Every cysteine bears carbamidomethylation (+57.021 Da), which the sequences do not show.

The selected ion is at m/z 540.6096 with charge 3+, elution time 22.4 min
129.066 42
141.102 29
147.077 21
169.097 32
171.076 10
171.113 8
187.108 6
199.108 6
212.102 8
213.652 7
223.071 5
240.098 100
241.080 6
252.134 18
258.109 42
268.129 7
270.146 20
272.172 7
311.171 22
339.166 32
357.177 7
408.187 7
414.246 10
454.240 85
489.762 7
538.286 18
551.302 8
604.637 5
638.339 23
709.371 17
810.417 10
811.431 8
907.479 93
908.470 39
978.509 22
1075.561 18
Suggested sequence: ANAAQVSAGRLSSEMK
Est. probability: 60%
What each peak is:
internal AG	129.066
internal VS-18	169.097
internal VS	187.108
b3-17	240.098
y6-17^2+	339.166
internal GRLS	414.246
y8^2+	454.240
y9^2+	489.762
y14-17^2+	709.371
precursor^2+	810.417
y8	907.479
b10-18	908.470
y9	978.509

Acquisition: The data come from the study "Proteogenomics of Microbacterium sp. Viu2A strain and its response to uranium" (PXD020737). The analysed material came from Microbacterium sp. Sample details: strain: Viu2A. The digest was prepared with trypsin. MS instrument: Q Exactive HF.